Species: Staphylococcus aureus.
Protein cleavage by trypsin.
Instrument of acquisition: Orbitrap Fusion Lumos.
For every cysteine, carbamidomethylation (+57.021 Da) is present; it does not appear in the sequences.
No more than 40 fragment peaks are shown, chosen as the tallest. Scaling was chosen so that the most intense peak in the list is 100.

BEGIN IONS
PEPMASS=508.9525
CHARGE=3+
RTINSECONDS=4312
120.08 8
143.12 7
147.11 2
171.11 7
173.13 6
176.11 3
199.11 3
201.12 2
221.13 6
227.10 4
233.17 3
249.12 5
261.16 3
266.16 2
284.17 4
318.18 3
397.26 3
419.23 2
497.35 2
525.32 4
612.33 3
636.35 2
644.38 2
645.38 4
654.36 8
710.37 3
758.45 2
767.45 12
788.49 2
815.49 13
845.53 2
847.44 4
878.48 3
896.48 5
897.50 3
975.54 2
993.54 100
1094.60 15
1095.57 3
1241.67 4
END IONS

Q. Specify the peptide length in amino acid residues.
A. The peptide has 13 residues.

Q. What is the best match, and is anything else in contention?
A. {"LGIFTPELEQLHK": 0.99}

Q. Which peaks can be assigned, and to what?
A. 993.54 [y(8)], 1094.60 [y(9)], 767.45 [y(6)], 654.36 [y(5)], 120.08 [Imm-F], 143.12 [a(2)], 171.11 [b(2)], 221.13 [internal FT-CO], 249.12 [internal FT], 896.48 [y(7)], 227.10 [internal PE], 284.17 [y(2)], 525.32 [y(4)], 1241.67 [b(11)], 233.17 [internal IF-CO], 710.37 [internal PELEQL], 878.48 [y(7)-H2O], 397.26 [y(3)], 261.16 [internal IF], 318.18 [internal GIF], 199.11 [internal TP], 612.33 [y(10)-H2O^2], 419.23 [internal GIFT], 636.35 [y(5)-H2O], 975.54 [y(8)-H2O], 266.16 [y(2)-H2O], 147.11 [y(1)]

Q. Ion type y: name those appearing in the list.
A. y1, y2, y3, y4, y5, y6, y7, y8 and y9.

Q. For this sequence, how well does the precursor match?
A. A theoretical m/z of 508.9522 puts the error at +0.6 ppm.